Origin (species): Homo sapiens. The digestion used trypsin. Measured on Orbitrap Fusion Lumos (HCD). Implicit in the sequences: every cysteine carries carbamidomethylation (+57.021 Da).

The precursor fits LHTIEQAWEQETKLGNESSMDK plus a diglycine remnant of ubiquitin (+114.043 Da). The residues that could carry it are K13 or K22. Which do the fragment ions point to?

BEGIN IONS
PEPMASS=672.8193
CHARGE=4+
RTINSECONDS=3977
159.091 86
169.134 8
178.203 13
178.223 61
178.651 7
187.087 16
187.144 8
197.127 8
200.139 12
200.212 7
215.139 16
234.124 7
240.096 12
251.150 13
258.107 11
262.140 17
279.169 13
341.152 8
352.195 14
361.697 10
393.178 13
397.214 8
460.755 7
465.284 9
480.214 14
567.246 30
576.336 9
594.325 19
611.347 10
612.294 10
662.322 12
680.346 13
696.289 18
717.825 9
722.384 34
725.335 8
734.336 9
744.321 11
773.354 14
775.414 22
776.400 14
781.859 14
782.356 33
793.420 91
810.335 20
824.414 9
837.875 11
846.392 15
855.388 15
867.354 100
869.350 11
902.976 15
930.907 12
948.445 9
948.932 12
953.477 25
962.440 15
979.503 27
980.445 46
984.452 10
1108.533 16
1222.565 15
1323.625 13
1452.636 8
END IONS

With the modification on K13 there is a fit to y5 at 567.246, y8 at 867.354 and y9 at 980.445; with it on K22 there is not. The peptide is LHTIEQAWEQETK[+114.0429]LGNESSMDK, with the modification on K13.

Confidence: 0.99
Interpreted peaks: 159.091 [imm. W]; 187.144 [int TI-CO]; 197.127 [int TI-H2O]; 215.139 [int TI]; 240.096 [int EQ-H2O]; 251.150 [b2]; 258.107 [int EQ]; 262.140 [y2]; 352.195 [b3]; 361.697 [b6 2+]; 393.178 [y3]; 397.214 [b7 2+]; 465.284 [b4]; 480.214 [y4]; 567.246 [y5]; 594.325 [b5]; 662.322 [y11 2+]; 696.289 [y6]; 717.825 [y12-H2O 2+]; 722.384 [b6]; 725.335 [b12-NH3 2+]; 775.414 [b7-H2O]; 776.400 [b7-NH3]; 781.859 [y13-H2O 2+]; 782.356 [y13-NH3 2+]; 793.420 [b7]; 810.335 [y7]; 855.388 [y14 2+]; 867.354 [y8]; 962.440 [y9-H2O]; 979.503 [b8]; 980.445 [y9]; 1108.533 [b9]; 1222.565 [y10]; 1323.625 [y11]